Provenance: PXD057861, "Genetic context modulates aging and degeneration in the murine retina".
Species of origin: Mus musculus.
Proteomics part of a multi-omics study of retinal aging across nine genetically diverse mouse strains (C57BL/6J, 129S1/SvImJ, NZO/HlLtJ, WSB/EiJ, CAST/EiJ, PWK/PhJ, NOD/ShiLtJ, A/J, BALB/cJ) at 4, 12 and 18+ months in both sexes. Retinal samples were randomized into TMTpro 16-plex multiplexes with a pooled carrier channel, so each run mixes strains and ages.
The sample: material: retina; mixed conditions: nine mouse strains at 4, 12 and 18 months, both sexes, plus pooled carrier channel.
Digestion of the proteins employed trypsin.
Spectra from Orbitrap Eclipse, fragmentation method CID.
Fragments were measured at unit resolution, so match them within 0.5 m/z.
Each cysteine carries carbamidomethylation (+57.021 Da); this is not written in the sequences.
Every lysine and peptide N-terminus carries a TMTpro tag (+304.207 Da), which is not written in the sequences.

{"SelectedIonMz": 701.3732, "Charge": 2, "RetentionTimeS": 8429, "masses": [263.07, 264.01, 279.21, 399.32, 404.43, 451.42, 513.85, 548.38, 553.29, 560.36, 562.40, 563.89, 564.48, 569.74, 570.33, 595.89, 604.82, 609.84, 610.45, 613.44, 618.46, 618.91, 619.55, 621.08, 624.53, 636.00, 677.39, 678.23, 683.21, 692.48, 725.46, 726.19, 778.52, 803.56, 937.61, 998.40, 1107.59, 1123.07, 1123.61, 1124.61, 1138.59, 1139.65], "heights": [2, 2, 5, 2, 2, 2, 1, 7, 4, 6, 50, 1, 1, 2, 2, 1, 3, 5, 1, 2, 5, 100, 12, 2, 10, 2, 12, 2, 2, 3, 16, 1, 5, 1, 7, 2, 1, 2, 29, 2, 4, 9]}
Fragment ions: 279.21 [y2], 677.39 [y5], 778.52 [y6], 404.43 [b1], 624.53 [b3], 725.46 [b4], 937.61 [b6], 1123.61 [b7], 692.48 [parent-H2O 2+], 678.23 [y5 M+1], 1124.61 [b7 M+1]
Putative peptide: VGYTPDWIF, 99%
Molecular formula: C63[13C]7H97N11[15N]2O17; Monoisotopic mass: 1400.7301 Da; Intensity explained: 28%; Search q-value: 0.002; Specificity: one end was not made by the enzyme